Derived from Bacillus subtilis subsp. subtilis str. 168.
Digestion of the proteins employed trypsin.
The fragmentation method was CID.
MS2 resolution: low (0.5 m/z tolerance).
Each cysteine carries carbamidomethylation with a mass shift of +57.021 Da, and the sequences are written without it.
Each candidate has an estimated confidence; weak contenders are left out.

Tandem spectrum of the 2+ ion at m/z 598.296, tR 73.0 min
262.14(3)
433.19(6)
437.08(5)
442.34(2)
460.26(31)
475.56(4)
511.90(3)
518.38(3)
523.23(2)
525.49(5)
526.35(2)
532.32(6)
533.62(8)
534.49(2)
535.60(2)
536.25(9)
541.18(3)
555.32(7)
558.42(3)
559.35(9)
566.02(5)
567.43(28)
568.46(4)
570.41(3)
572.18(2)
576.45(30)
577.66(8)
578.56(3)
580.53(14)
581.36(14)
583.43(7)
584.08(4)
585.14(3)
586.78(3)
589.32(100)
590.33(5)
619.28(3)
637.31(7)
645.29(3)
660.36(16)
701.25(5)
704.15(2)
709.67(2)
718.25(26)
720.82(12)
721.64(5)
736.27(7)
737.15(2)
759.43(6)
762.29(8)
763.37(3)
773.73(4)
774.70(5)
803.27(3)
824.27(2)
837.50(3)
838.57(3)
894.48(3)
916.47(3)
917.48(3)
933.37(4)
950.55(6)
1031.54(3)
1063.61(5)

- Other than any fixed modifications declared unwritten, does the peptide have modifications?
  Yes, it bears carbamylation on the N-terminus.

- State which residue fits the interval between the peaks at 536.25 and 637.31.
  The spacing of 101.06 matches threonine (T), whose residue mass is 101.05.

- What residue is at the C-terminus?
  Lysine, i.e. K.

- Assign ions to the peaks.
  y2 +DK: 262.14
y4 +PT: 460.26
y5 +V: 559.35
y6 +T: 660.36
y7 +V: 759.43
b4: 536.25
b5 +T: 637.31
b6 +V: 736.27
b5-H2O: 619.28
b6-H2O: 718.25
b8-H2O: 916.47
b9-H2O: 1031.54
prec-H2O^2: 589.32
b6 M+1: 737.15

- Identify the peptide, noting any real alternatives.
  {"[Carbamyl]-TYEVTVPTDK": "fairly confident, 90%"}

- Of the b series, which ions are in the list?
  b4, b5 and b6.

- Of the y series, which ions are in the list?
  y2, y4, y5, y6 and y7.

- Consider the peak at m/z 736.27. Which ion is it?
  Ion b6 is the peak at m/z 736.27: the first 6 residues (TYEVTV), charge 1+.